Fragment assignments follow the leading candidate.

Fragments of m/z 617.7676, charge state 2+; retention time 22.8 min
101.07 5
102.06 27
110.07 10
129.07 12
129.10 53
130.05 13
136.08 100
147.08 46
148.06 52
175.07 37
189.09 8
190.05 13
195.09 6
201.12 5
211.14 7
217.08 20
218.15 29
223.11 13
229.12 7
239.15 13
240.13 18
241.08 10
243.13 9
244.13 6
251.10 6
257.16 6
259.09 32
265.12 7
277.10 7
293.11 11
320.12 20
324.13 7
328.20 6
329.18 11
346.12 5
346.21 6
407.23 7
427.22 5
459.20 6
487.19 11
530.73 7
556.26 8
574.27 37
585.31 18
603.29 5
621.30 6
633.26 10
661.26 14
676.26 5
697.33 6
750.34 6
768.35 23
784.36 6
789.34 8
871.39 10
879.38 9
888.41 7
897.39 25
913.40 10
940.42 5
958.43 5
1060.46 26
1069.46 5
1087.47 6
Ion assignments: 148.06: y1, 277.10: y2, 574.27: y5, 768.35: y7, 897.39: y8, 1060.46: y9, 530.73: y9(2+), 175.07: b2, 661.26: b6, 871.39: b8, 958.43: b9, 1087.47: b10, 130.05: y1-H2O, 259.09: y2-H2O, 346.12: y3-H2O, 556.26: y5-H2O, 750.34: y7-H2O, 879.38: y8-H2O, 320.12: b3-H2O, 940.42: b9-H2O, 1069.46: b10-H2O, 147.08: a2, 633.26: a6, 189.09: internal SE-CO, 195.09: internal GH, 201.12: internal LS, 211.14: internal PL, 217.08: internal SE, 223.11: internal SY-CO, 251.10: internal SY, 265.12: internal YE-CO, 293.11: internal YE, 324.13: internal EGH, 427.22: internal PLSE, 487.19: internal YEGH, 102.06: immonium E, 110.07: immonium H, 136.08: immonium Y
Call: SSYEGHPLSEE 0.99
Modified residues: none | Formula: C52H75N13O22 | Theoretical neutral mass: 1233.5150 Da | Error: +4.6 ppm | Cleavages seen: 7 of 10 | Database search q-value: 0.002 | Species: Mus musculus

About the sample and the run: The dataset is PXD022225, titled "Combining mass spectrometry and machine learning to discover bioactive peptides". Species sampled: Mus musculus. Experimental condition: material: brain; strain: C57BL/KS; genotype: Lepr db/+; health: lean control; time: age 15 weeks. The peptides were analyzed without enzymatic digestion. Fragmentation was done with HCD.